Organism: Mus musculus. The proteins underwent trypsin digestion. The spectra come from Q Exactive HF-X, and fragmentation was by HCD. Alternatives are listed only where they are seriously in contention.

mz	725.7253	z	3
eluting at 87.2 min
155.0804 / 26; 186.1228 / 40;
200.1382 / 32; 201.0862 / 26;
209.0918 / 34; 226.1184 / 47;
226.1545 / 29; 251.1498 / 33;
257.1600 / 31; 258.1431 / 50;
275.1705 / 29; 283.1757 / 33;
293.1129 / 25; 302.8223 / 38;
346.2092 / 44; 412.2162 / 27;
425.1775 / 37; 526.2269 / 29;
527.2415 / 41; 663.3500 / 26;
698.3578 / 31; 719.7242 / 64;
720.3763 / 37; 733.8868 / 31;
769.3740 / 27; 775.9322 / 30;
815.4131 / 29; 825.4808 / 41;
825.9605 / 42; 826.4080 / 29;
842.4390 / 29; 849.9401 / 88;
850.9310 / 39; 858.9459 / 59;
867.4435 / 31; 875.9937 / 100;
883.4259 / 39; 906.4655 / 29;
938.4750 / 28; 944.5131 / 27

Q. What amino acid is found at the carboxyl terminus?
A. Lysine, symbol K.

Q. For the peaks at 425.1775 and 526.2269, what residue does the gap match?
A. Gap 101.0494: threonine (T), residue mass 101.0477.

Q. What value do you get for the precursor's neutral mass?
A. From (m/z − 1.00728) × 3 we get 2174.154 Da.

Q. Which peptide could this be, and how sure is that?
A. [Acetyl]-ASSHTVLMRLVASAYSIAQK (0.99)

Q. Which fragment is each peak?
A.
201.0862: b2
257.1600: y2-H2O
258.1431: y2-NH3
275.1705: y2
346.2092: y3
425.1775: b4
526.2269: b5
719.7242: precursor-H2O^3+
720.3763: b7-H2O
733.8868: b14^2+
775.9322: y14^2+
815.4131: b15^2+
825.4808: y15^2+
849.9401: b16-H2O^2+
858.9459: b16^2+
867.4435: y8
875.9937: y16^2+
906.4655: b17-H2O^2+
944.5131: y17^2+

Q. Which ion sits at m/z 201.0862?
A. What appears at m/z 201.0862 is b2, namely the first 2 residues (AS), charge 1+.

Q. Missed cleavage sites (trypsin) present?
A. It contains 1, located after R9.

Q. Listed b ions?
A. b2, b4, b5, b14, b15 and b16.